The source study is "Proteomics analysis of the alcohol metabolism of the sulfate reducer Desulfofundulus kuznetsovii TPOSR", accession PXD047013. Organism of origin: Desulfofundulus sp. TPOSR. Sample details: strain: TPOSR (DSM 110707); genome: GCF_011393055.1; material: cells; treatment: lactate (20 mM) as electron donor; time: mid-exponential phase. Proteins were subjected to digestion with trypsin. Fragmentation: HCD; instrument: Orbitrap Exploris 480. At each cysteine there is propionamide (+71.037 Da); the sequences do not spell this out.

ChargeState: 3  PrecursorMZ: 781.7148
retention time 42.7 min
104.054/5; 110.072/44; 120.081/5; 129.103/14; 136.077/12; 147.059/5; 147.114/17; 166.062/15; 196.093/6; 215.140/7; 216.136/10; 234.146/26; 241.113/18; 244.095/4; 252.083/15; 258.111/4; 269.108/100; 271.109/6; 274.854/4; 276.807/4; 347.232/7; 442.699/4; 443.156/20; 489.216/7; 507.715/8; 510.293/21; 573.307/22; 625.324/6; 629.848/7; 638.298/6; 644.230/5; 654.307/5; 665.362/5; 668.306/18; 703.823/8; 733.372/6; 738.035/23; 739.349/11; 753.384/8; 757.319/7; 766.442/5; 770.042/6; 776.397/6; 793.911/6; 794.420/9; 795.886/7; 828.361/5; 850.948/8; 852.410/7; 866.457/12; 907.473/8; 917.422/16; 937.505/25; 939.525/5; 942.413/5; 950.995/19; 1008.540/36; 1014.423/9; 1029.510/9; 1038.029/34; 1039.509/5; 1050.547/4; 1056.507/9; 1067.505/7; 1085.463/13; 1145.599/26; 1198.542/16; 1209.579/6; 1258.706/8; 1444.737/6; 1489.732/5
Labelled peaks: 104.054: Imm-M | 110.072: Imm-H | 129.103: y1-18 | 136.077: Imm-Y | 147.114: y1 | 216.136: y2-18 | 234.146: y2 | 241.113: a2 | 244.095: internal QD | 258.111: internal AAD | 269.108: b2 | 347.232: y3 | 443.156: b3 | 489.216: internal CSNL | 507.715: b9(2+) | 510.293: y4 | 573.307: y10(2+) | 625.324: y5 | 629.848: y11(2+) | 644.230: b5 | 665.362: y12(2+) | 668.306: b12(2+) | 703.823: b13(2+) | 738.035: y20(3+) | 739.349: b14(2+) | 753.384: y6 | 757.319: b6 | 793.911: y15(2+) | 795.886: b15(2+) | 828.361: b7 | 866.457: y7 | 907.473: y17(2+) | 917.422: b17(2+) | 937.505: y8 | 950.995: y18(2+) | 1008.540: y9 | 1014.423: b9 | 1029.510: y19-17(2+) | 1038.029: y19(2+) | 1085.463: b10 | 1145.599: y10 | 1198.542: b11 | 1258.706: y11 | 1444.737: y13
Interpretation: MHCSNLAADALHAAIQDYLSK (confidence 99%)
Calculated mass: 2342.1147 Da
Matched intensity: 80%
Bonds covered: 20 of 20
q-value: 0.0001
From protein: Nitrogen fixation protein NifU (SAMN02745219_02286, A0A1M6IDA3)
Position in protein: 100-120
Neutral mass: 2342.123 Da
Residues whose order the peaks leave open: none